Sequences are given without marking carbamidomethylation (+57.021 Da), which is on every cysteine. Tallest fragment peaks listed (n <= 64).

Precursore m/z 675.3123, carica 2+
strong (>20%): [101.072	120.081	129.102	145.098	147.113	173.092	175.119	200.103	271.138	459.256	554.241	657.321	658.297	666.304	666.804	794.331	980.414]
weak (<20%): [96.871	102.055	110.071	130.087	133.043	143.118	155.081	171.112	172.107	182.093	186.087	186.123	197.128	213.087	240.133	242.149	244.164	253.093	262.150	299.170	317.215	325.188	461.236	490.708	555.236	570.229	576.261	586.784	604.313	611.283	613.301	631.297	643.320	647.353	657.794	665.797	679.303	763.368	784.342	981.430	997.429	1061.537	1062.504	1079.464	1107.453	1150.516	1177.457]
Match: QAAVWDECKDK (confidence 99%)
Formula: C57H88N16O20S
Explained intensity: 43%
Cleavages seen: 7 of 10
Observed mass: 1348.610 Da
Residues whose order the peaks leave open: E7-D10
Peak identities:
a1+: 101.072
imm. E: 102.055
y1-H2O+: 129.102
y1-NH3+: 130.087
imm. C(cam): 133.043
y1+: 147.113
a2+: 172.107
b2-H2O+: 182.093
b2+: 200.103
int. AAV: 242.149
b3+: 271.138
y7++: 490.708
y10++: 611.283
parent-H2O++: 666.304
parent-NH3++: 666.804
y5+: 679.303
y6+: 794.331
y7+: 980.414
y8+: 1079.464
y9+: 1150.516

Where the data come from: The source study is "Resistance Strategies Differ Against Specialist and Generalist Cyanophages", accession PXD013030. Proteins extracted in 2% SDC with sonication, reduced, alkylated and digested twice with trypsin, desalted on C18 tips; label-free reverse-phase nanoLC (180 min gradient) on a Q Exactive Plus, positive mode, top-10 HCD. Recorded for this sample: organism: Synechococcus; treatment: cyanophage infection. For digestion, trypsin was used. Tandem mass spectra were obtained by HCD.